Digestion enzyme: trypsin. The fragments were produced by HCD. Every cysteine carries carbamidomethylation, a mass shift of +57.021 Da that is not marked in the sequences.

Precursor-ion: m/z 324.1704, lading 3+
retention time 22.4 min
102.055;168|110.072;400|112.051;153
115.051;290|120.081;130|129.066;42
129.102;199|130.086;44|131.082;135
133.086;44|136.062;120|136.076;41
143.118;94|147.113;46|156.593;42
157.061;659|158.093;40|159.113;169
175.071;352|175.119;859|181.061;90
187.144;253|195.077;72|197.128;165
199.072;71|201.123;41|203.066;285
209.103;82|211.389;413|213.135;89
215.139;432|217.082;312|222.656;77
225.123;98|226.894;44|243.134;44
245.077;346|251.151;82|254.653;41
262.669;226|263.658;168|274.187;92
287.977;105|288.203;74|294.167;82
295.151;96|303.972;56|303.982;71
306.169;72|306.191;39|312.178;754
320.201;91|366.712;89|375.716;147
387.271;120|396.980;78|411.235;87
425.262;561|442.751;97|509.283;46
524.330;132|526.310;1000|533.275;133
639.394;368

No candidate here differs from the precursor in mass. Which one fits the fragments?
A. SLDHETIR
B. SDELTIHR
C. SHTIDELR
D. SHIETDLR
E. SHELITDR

Option B, SDELTIHR. Matched b and y fragment ions: 3 for A, 10 for B, 2 for C, 2 for D and 1 for E.

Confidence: 99%
Peak annotations: 175.12 (y1 +R) | 312.18 (y2 +H) | 156.59 (y2++) | 425.26 (y3 +I) | 213.14 (y3++) | 526.31 (y4 +T) | 263.66 (y4++) | 639.39 (y5 +L) | 320.20 (y5++) | 203.07 (b2 +SD) | 158.09 (y1-NH3) | 294.17 (y2-H2O) | 295.15 (y2-NH3) | 509.28 (y4-NH3) | 254.65 (y4-H2O++) | 375.72 (y6-H2O++) | 175.07 (a2) | 187.14 (internal LT-CO) | 197.13 (internal LT-H2O) | 215.14 (internal LT) | 217.08 (internal DE-CO) | 225.12 (internal EL-H2O) | 243.13 (internal EL) | 245.08 (internal DE) | 251.15 (internal IH) | 102.06 (imm(E)) | 110.07 (imm(H))